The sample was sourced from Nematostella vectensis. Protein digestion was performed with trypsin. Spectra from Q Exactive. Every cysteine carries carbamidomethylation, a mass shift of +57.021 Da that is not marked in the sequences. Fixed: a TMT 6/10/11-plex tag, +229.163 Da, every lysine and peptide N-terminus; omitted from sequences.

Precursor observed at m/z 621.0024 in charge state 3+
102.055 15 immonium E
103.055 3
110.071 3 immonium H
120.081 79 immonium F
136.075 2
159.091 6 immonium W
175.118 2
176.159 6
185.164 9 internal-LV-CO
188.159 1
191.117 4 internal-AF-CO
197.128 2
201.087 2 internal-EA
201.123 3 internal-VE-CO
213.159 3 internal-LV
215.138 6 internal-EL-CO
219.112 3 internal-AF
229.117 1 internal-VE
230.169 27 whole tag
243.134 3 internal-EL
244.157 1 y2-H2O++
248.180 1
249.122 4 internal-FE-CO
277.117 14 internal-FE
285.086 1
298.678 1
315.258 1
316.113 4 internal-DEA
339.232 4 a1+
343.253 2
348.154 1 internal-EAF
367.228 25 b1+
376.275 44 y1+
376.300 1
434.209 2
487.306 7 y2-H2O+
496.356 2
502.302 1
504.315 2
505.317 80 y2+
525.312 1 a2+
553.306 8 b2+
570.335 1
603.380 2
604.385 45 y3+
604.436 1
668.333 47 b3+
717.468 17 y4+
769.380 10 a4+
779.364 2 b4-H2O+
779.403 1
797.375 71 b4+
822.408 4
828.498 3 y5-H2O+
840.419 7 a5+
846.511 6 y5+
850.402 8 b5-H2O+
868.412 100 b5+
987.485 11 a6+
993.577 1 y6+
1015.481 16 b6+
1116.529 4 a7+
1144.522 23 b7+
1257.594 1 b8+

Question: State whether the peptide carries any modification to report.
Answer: No modifications to list.

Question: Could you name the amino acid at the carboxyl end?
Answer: That is lysine (K).

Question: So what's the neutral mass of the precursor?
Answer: Computed: 1859.985 Da. Method: (m/z − 1.00728) × 3.

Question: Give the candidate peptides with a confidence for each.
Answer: HWDEAFELVEK
Confidence in the match: 99%

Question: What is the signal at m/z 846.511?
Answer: The identity of the m/z 846.511 peak is y5+: the last 5 residues (ELVEK), charge 1+.

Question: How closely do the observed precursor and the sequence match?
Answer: Computed m/z 621.0014, giving +1.6 ppm error.

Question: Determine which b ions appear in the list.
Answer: b1, b2, b3, b4, b5, b6, b7 and b8.